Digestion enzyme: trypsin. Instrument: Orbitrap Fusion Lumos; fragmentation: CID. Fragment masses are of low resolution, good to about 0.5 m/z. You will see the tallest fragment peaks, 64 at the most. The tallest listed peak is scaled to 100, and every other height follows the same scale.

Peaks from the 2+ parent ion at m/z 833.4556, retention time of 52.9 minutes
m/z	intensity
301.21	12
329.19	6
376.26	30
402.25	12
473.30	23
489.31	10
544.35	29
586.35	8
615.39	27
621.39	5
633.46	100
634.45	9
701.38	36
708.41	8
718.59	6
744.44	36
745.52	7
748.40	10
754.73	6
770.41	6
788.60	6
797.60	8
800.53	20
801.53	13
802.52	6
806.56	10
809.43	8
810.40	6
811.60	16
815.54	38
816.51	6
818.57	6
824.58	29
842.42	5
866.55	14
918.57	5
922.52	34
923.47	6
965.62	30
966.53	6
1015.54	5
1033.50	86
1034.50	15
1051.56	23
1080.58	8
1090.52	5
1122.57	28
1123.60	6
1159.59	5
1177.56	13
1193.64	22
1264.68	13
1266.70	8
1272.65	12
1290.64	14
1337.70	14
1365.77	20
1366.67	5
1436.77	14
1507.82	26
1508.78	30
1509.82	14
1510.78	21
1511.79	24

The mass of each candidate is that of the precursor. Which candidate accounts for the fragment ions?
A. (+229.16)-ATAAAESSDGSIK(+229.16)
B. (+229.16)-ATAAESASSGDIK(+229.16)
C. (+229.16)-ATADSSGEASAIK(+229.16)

A. Matched ions (b and y): 21 for A, 14 for B and 11 for C.

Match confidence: very strong
Ion assignments:
| m/z | ion |
|---|---|
| 376.26 | y1 |
| 489.31 | y2 |
| 633.46 | y4 |
| 748.40 | y5 |
| 922.52 | y7 |
| 1051.56 | y8 |
| 1122.57 | y9 |
| 1193.64 | y10 |
| 1264.68 | y11 |
| 1365.77 | y12 |
| 301.21 | b1 |
| 402.25 | b2 |
| 473.30 | b3 |
| 544.35 | b4 |
| 615.39 | b5 |
| 744.44 | b6 |
| 918.57 | b8 |
| 1033.50 | b9 |
| 1090.52 | b10 |
| 1177.56 | b11 |
| 1290.64 | b12 |
| 818.57 | y6-NH3 |
| 1015.54 | b9-H2O |
| 1159.59 | b11-H2O |
| 1272.65 | b12-H2O |
| 824.58 | p-H2O^2+ |
| 634.45 | y4 M+1 |
| 745.52 | b6 M+1 |
| 923.47 | y7 M+1 |
| 1123.60 | y9 M+1 |
| 1366.67 | y12 M+1 |